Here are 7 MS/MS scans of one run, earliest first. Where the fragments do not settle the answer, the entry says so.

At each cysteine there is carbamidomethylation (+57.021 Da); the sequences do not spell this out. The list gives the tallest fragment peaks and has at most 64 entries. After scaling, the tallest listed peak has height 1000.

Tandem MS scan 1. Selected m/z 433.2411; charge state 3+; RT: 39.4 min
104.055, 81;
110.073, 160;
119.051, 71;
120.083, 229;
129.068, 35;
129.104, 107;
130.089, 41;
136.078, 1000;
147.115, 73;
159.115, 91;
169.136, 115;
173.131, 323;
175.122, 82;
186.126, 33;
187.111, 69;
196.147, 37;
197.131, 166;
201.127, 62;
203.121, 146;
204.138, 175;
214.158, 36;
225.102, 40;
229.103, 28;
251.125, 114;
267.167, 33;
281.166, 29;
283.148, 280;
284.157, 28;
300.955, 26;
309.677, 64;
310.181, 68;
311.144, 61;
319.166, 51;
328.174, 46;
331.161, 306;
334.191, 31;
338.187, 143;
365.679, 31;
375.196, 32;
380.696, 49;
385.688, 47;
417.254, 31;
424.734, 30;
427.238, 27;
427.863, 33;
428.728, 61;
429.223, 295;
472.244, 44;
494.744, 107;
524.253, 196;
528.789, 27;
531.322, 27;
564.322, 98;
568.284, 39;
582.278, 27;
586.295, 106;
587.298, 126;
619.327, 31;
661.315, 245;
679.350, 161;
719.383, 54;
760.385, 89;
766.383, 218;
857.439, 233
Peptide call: QILSHGMVLDGK
Conf.: confident
Modifications: none
Explained intensity: 18%
Backbone bonds with an ion: 8 of 11
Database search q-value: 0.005
Species: Brochothrix thermosphacta
Annotated peaks: 204.138 [y2], 110.073 [imm(H)], 129.104 [y1-H2O], 104.055 [imm(M)], 147.115 [y1], 187.111 [y2-NH3], 309.677 [b6-H2O++], 428.728 [y8++], 719.383 [y7], 319.166 [y3], 472.244 [y9++], 130.089 [y1-NH3], 214.158 [a2], 186.126 [y2-H2O], 375.196 [b7-H2O++], 619.327 [b6-NH3], 424.734 [b8-H2O++], 281.166 [b5-H2O++], 427.238 [parent-H2O+++], 528.789 [y10++], 531.322 [y5]

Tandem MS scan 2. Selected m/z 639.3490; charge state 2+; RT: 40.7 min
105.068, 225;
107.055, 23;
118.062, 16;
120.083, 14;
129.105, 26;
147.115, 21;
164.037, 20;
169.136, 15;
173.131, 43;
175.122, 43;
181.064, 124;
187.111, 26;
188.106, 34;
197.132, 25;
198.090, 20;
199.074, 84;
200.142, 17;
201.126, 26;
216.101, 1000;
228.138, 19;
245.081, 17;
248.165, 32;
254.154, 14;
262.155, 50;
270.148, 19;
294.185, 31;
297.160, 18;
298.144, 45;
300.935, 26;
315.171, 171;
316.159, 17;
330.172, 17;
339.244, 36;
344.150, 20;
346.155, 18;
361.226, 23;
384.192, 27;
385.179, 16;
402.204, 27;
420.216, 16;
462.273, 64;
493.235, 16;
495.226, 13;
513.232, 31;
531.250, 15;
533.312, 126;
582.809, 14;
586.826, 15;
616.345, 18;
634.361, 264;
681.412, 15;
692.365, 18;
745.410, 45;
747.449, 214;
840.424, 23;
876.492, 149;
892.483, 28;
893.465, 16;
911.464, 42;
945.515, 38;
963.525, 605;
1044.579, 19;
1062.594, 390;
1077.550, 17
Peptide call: SQVSELTATVSR
Conf.: confident
Modifications: none
Explained intensity: 78%
Backbone bonds with an ion: 10 of 11
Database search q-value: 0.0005
Species: Brochothrix thermosphacta
Annotated peaks: 216.101 [b2], 963.525 [y9], 1062.594 [y10], 634.361 [y6], 747.449 [y7], 315.171 [b3], 876.492 [y8], 533.312 [y5], 199.074 [b2-NH3], 462.273 [y4], 262.155 [y2], 298.144 [b3-NH3], 173.131 [internal TV-CO], 175.122 [y1], 945.515 [y9-H2O], 188.106 [a2], 384.192 [b4-H2O], 402.204 [b4], 201.126 [internal TV], 187.111 [internal VS], 361.226 [y3], 198.090 [b2-H2O], 228.138 [internal QV], 1044.579 [y10-H2O], 297.160 [b3-H2O], 616.345 [y6-H2O], 330.172 [internal SEL], 200.142 [internal QV-CO], 385.179 [b4-NH3], 586.826 [y11-H2O++], 531.250 [b5]

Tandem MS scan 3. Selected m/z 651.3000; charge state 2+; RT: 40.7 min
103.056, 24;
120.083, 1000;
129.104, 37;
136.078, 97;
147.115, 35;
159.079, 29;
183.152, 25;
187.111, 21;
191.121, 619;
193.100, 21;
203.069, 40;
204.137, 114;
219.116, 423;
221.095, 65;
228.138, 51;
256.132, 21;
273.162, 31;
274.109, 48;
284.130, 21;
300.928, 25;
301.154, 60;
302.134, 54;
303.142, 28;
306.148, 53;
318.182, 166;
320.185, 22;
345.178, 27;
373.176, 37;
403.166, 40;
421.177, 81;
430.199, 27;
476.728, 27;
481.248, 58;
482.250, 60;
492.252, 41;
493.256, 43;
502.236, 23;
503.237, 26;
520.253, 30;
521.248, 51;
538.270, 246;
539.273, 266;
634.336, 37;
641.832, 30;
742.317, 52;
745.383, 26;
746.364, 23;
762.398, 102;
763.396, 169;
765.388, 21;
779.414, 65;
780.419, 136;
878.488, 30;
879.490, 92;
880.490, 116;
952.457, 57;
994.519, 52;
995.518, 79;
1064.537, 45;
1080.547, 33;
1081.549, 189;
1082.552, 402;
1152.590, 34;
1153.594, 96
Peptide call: YGEPIYMDDAK
Conf.: fairly confident
Modifications: none
Explained intensity: 7%
Backbone bonds with an ion: 4 of 10
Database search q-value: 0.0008
Species: Brochothrix thermosphacta
Annotated peaks: 136.078 [imm(Y)], 221.095 [b2], 952.457 [y8], 742.317 [y6], 129.104 [y1-H2O], 147.115 [y1], 430.199 [y4-H2O], 476.728 [y8++], 193.100 [a2]
Probably mixed in: FASDVQLGYNGK [z=2] - 204.137 [y2], 219.116 [b2], 306.148 [b3], 318.182 [y3], 421.177 [b4], 481.248 [y4], 538.270 [y5], 779.414 [y7], 878.488 [y8], 1080.547 [y10]

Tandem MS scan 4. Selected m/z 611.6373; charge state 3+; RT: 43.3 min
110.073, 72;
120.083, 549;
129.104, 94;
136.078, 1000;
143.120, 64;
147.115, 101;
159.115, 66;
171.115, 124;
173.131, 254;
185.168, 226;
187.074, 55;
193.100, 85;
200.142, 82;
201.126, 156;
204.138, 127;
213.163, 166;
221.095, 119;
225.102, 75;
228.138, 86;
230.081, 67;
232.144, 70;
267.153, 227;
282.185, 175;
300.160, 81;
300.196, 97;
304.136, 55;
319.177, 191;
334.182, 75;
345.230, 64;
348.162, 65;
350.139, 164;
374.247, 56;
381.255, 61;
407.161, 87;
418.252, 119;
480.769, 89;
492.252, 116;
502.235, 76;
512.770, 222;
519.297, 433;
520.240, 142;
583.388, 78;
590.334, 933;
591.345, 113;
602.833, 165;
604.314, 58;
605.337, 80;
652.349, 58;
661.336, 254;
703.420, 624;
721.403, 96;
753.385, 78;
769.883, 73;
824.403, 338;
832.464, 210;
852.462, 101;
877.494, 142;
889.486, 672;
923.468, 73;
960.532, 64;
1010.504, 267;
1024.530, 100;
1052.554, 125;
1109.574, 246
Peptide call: FFNDINTEVGYKEEK
Conf.: fairly confident
Modifications: none
Explained intensity: 20%
Backbone bonds with an ion: 5 of 14
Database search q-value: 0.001
Species: Brochothrix thermosphacta
Annotated peaks: 136.078 [imm(Y)], 120.083 [imm(F)], 267.153 [y4++], 852.462 [y7], 147.115 [y1], 129.104 [y1-H2O], 753.385 [y6], 769.883 [y13++]
Probably mixed in: LGYGEIATVSGR [z=2] - 171.115 [b2], 232.144 [y2], 319.177 [y3], 334.182 [b3], 519.297 [y5], 590.334 [y6], 703.420 [y7], 832.464 [y8], 889.486 [y9], 1052.554 [y10], 1109.574 [y11]

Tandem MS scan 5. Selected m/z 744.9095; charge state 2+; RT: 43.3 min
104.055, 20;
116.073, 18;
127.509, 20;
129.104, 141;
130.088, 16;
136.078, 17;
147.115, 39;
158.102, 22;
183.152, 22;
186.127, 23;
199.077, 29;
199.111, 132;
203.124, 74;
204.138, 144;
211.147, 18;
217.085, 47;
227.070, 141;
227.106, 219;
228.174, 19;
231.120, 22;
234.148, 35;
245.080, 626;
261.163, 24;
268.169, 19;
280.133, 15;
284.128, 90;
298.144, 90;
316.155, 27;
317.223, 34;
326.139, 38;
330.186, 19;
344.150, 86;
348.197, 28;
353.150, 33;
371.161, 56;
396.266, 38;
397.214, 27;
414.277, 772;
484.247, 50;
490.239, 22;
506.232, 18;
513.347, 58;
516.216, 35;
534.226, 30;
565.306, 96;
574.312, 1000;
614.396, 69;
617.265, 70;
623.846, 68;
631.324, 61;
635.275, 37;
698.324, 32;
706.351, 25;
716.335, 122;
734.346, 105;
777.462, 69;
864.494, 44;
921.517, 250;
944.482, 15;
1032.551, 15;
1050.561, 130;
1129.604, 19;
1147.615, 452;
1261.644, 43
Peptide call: VKPTAEVQAWMTK
Conf.: tentative
Annotated peaks: 631.324 [y11++], 1261.644 [y11], 147.115 [y1], 104.055 [imm(M)], 228.174 [b2], 211.147 [b2-NH3], 130.088 [y1-NH3]

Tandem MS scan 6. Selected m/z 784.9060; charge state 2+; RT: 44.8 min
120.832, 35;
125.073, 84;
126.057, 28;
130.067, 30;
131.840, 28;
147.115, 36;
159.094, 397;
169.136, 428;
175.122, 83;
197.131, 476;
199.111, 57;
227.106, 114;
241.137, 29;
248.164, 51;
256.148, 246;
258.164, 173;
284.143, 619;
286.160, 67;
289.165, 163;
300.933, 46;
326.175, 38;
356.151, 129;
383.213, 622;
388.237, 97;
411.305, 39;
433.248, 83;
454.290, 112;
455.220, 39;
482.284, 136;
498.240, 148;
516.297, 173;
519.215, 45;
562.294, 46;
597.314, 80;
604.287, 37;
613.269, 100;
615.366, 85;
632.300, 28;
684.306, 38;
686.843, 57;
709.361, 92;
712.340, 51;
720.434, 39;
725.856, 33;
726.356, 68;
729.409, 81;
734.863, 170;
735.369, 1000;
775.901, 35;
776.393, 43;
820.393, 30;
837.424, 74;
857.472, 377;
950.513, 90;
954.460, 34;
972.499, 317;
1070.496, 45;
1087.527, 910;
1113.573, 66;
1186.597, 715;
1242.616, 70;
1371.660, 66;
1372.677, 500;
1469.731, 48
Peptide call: VPWVDDAGNVQVNR
Conf.: confident
Modifications: none
Explained intensity: 82%
Backbone bonds with an ion: 12 of 13
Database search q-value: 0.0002
Species: Brochothrix thermosphacta
Annotated peaks: 735.369 [y13++], 1087.527 [y10], 1186.597 [y11], 383.213 [b3], 284.143 [internal PW], 1372.677 [y12], 197.131 [b2], 169.136 [a2], 159.094 [imm(W)], 857.472 [y8], 972.499 [y9], 256.148 [internal PW-CO], 258.164 [internal WV-CO], 516.297 [y4], 289.165 [y2], 498.240 [internal PWVD], 482.284 [b4], 454.290 [a4], 613.269 [internal PWVDD], 388.237 [y3], 615.366 [y5], 175.122 [y1], 729.409 [y6], 597.314 [b5], 286.160 [internal WV], 686.843 [y12++], 712.340 [b6], 1469.731 [y13], 1070.496 [y10-NH3], 776.393 [parent-NH3++], 684.306 [internal PWVDDA], 775.901 [parent-H2O++]
Probably mixed in: VPEEYLQFEGQTK [z=2] - 147.115 [y1], 248.164 [y2], 326.175 [b3], 433.248 [y4], 455.220 [b4], 562.294 [y5], 709.361 [y6], 837.424 [y7], 950.513 [y8], 1113.573 [y9], 1242.616 [y10], 1371.660 [y11]

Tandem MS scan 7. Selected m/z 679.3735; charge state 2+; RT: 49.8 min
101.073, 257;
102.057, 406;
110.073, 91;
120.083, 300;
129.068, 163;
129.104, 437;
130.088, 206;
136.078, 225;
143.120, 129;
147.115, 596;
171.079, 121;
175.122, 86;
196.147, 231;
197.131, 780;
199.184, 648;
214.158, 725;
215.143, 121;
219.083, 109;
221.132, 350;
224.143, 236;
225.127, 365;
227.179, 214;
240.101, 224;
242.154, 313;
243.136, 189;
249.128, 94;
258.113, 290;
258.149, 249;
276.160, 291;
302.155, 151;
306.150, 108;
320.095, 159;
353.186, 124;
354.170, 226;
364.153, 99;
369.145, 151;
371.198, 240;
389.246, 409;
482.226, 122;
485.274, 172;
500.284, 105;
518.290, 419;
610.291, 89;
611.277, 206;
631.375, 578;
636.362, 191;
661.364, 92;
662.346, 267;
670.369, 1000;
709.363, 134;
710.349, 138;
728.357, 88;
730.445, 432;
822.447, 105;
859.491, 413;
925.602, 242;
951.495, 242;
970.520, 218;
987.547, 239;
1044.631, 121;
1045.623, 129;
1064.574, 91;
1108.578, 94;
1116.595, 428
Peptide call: QLEQEVLELEK
Conf.: confident
Modifications: none
Explained intensity: 66%
Backbone bonds with an ion: 9 of 10
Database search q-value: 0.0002
Species: Brochothrix thermosphacta
Annotated peaks: 670.369 [parent-H2O++], 214.158 [a2], 147.115 [y1], 631.375 [y5], 129.104 [y1-H2O], 730.445 [y6], 1116.595 [y9], 518.290 [y4], 859.491 [y7], 389.246 [y3], 102.057 [imm(E)], 225.127 [b2-NH3], 242.154 [b2], 276.160 [y2], 258.113 [internal EQ], 101.073 [a1], 258.149 [y2-H2O], 951.495 [b8-H2O], 371.198 [b3], 987.547 [y8], 224.143 [b2-H2O], 354.170 [b3-NH3], 240.101 [internal EQ-H2O], 970.520 [y8-NH3], 130.088 [y1-NH3], 611.277 [b5-NH3], 243.136 [internal LE], 485.274 [y8-H2O++], 710.349 [b6-NH3], 709.363 [b6-H2O], 353.186 [b3-H2O], 215.143 [internal LE-CO], 822.447 [b7-H2O], 500.284 [y4-H2O], 1064.574 [b9-H2O], 610.291 [b5-H2O]

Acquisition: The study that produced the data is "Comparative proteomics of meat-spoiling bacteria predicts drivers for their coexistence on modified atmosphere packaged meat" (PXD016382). Digested with trypsin. Spectra were recorded on Q Exactive HF-X using HCD fragmentation.